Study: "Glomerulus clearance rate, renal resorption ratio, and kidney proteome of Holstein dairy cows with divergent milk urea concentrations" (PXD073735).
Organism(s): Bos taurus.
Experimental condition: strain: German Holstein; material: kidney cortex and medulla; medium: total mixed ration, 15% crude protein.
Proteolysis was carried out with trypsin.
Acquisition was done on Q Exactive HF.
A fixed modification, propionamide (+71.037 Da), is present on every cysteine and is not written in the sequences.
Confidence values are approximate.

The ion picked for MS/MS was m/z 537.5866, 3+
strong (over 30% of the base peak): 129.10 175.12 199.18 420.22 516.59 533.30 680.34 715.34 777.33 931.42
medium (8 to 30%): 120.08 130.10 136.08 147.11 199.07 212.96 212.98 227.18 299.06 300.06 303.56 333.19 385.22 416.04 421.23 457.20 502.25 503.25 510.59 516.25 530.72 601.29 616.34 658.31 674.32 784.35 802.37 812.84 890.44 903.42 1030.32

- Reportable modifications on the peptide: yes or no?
  Yes. To be listed: oxidation on M10.

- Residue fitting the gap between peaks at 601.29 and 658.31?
  The spacing comes out at 57.02. That corresponds to glycine (G), residue mass 57.02.

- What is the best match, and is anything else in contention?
  1) RLDSEGGSEM[Oxidation]LSSAR | 0.99

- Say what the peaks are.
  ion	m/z
y1	175.12
y3	333.19
b3	385.22
y4	420.22
b9-18^2	457.20
precursor-64^3	516.25
precursor-64^3 M+1	516.59
b10-18^2	530.72
y5	533.30
b5	601.29
y6-64	616.34
b6	658.31
y6	680.34
b7	715.34
b8-18	784.35
b8	802.37
a9	903.42
b9	931.42

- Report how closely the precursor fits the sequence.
  The m/z calculates to 537.5861, so the error is +0.9 ppm.